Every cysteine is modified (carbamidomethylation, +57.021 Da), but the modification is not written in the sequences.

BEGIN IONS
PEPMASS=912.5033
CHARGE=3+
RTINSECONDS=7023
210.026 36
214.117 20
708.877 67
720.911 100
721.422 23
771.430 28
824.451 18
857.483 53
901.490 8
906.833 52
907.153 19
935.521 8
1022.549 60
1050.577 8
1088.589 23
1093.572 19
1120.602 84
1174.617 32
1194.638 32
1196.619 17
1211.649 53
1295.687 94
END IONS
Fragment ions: [(935.521, "y8"), (1022.549, "y9 +S"), (1093.572, "y10 +A"), (1194.638, "y11 +T"), (1295.687, "y12 +T"), (824.451, "y16++"), (1088.589, "b9"), (720.911, "b13++"), (771.430, "b14++ +T"), (857.483, "b16++ +TA"), (906.833, "prec-NH3+++")]
Proposed sequence: KFLEENAKKPGVVTTASGLQYEVVK - 0.90
Error: -0.9 ppm
Bond coverage: 6 of 24
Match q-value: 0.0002
Source protein: Peptidyl-prolyl cis-trans isomerase (fklB-II, Q88M60)
Observed mass: 2734.488 Da
Stretches of unproven order: K1-K9, P10-V13, G18-K25

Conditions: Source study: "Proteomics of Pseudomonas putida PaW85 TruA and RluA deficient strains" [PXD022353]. Sampled organism(s): Pseudomonas putida KT2440. Experimental condition: strain: PaW85 (KT2440 isogenic); material: whole cells; genotype: wild type; medium: M9 glucose + casamino acids; time: mid-log phase. Protease: trypsin. The instrument was LTQ Orbitrap XL.